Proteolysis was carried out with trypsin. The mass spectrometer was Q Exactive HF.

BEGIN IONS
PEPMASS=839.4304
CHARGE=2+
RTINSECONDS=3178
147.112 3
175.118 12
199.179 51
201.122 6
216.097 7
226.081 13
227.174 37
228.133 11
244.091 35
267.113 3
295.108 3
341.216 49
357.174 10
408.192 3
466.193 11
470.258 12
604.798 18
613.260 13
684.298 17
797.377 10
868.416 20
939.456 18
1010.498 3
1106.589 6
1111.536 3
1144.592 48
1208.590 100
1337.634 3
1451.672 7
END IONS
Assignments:
1208.590 y12
199.179 a2
341.216 b3
1144.592 y12-CH4SO
227.174 b2
244.091 internal NE
868.416 y8
604.798 y12²⁺
939.456 y9
684.298 y6
613.260 y5
226.081 internal NE-H2O
470.258 b4
228.133 internal IN
466.193 y4
797.377 y7
357.174 internal INE
1451.672 y14
216.097 internal NE-CO
1111.536 y11
147.112 y1
1010.498 y10
1337.634 y13
Candidate: IINEPTAAALAFGM[+15.9949]DK
ID confidence: confident
Could also be: -
Mass error: +1.1 ppm; Share of listed intensity explained: 94%; Cleavages seen: 12 of 15; Observed mass: 1676.846 Da